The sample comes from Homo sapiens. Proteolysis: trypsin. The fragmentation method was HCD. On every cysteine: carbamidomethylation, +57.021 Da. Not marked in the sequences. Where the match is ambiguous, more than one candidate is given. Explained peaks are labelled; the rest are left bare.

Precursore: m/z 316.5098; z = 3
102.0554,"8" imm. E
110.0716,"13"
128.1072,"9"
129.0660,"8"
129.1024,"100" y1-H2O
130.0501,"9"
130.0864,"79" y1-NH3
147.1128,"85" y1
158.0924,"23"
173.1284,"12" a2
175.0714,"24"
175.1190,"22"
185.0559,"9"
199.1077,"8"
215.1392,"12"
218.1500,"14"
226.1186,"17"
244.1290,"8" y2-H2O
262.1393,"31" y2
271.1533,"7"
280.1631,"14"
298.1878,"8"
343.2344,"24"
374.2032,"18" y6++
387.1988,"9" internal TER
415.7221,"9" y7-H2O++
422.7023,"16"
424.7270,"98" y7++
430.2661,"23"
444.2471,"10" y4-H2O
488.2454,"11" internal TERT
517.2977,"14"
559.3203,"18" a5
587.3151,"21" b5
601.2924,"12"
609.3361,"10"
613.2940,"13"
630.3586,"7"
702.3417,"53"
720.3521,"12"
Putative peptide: VTERTVDK
Confidence in the match: 99%
Alternatives: none close
Mods: none
Mass error: -0.8 ppm
Intensity explained: 58%
Bonds covered: 5 of 7
Observed mass: 946.508 Da
Residues whose order the peaks leave open: E3-T5